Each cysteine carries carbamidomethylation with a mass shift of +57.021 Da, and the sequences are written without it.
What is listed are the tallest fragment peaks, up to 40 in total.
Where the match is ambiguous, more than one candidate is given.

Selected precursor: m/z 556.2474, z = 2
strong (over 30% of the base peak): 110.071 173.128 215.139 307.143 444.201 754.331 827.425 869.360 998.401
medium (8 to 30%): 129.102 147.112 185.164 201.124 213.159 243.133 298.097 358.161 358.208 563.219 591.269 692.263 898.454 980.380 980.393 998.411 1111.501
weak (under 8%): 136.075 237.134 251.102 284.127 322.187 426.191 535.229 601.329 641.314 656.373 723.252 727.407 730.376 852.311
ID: IEDYFHCK [confident, 99%]
Monoisotopic mass: 1110.4804 Da
Error: -0.2 ppm
Bonds covered: 7 of 7
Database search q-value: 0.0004
Observed mass: 1110.480 Da
Peak assignments:
mz,ion
147.112,y(1)
307.143,y(2)
444.201,y(3)
591.269,y(4)
754.331,y(5)
869.360,y(6)
998.401,y(7)
243.133,b(2)
358.161,b(3)
129.102,y(1)-18
426.191,y(3)-18
980.393,y(7)-18
215.139,a(2)
298.097,int(HC)
110.071,imm(H)
136.075,imm(Y)

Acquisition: Digestion enzyme: trypsin. What were the spectra measured on? Orbitrap Fusion Lumos.